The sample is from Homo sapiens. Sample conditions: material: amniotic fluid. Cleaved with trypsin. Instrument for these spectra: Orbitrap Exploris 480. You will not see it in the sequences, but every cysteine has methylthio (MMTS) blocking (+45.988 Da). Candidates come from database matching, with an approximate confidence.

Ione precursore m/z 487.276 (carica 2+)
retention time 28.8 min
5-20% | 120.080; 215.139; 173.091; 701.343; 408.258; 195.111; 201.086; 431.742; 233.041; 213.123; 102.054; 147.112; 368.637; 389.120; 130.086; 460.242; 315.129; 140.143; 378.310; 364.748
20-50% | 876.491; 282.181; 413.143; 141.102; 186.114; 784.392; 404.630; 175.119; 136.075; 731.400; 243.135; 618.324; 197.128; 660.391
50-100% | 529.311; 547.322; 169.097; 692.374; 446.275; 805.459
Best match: PALYPLGSR
Probability: 99%
Modifications: none; Chemical formula: C45H72N12O12; Calculated monoisotopic mass: 972.5393 Da; Matched intensity: 41%; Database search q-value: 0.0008; Protein match: Vascular endothelial growth factor receptor 1 (FLT1, P17948); Specificity: one end was not made by the enzyme; Stretches of unproven order: P5-S8
Ion assignments:
mz,ion
136.075,immonium Y
141.102,a2
169.097,b2
175.119,y1
282.181,b3
529.311,y5
692.374,y6
805.459,y7
876.491,y8